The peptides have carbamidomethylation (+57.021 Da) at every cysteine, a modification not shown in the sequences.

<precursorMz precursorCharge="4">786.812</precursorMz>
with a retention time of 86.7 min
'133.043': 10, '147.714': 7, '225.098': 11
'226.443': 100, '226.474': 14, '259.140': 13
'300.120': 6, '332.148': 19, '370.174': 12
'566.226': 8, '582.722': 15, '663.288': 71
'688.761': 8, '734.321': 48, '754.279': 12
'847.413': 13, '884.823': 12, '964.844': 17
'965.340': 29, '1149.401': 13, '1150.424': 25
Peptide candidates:
1. HSCGDGFCSRPN[Deamidated]MCTCPSGQIAPSCGSR [85%]
PTMs: deamidation on N12
Elemental formula: C121H190N42O45S6
Calculated mass: 3143.2194 Da
Matched intensity: 64%
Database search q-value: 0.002
Species: Homo sapiens
Measured neutral mass: 3143.219 Da
Stretches of unproven order: H1-S2, C3-R10, P11-N12, C14-T15, P17-Q20, S24-R28
Explained peaks: y6 663.29, y7 734.32, b16++ M+1 965.34, y6++ 332.15, b16++ 964.84, b10++ 582.72, b20++ 1149.40, y8 847.41, b13++ 754.28, internal-PSGQ 370.17, b15++ 884.82, b2 225.10, imm. C(cam) 133.04, b12++ 688.76, y5 566.23

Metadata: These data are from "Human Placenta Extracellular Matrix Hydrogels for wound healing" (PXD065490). This sample is of Homo sapiens origin. Conditions of this sample: material: decellularized placental extracellular matrix. Proteins were subjected to digestion with trypsin. Measurements were performed with Orbitrap Exploris 480 as the instrument.